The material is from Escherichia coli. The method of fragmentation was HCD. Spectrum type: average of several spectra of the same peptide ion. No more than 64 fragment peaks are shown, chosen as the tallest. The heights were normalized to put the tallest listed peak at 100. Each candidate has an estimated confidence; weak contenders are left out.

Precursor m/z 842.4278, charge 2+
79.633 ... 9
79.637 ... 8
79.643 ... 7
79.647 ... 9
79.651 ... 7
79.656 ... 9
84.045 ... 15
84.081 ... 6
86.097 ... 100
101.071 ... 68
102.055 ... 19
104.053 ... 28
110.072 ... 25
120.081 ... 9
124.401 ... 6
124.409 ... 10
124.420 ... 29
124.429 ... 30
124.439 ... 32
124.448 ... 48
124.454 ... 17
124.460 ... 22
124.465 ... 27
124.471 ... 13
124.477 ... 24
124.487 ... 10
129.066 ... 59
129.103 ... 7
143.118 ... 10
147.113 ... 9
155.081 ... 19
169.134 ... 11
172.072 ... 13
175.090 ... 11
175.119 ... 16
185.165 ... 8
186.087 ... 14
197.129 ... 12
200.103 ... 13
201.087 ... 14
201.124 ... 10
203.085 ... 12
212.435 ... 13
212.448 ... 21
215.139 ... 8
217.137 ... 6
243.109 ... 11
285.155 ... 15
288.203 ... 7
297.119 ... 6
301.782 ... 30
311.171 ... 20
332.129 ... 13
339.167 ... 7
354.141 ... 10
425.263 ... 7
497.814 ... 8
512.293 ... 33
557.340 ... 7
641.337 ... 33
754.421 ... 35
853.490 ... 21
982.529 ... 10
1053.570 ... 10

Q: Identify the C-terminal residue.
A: Arginine (R).

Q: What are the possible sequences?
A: GAANGLM[Oxidation]AEVLESHIR 99%

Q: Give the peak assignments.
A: 84.05 (imm. E-H2O), 86.10 (imm. L/I), 101.07 (a2), 102.06 (imm. E), 104.05 (imm. M), 110.07 (imm. H), 129.07 (b2), 172.07 (NG internal), 175.12 (y1), 186.09 (AN internal), 200.10 (b3), 201.09 (AE internal), 243.11 (ANG internal), 285.16 (NGL internal), 288.20 (y2), 297.12 (b4-NH3), 354.14 (b5-NH3), 425.26 (y3), 512.29 (y4), 641.34 (y5), 754.42 (y6), 853.49 (y7), 982.53 (y8), 1053.57 (y9)

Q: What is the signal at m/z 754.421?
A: Ion y6 is the peak at m/z 754.421: the last 6 residues (LESHIR), charge 1+.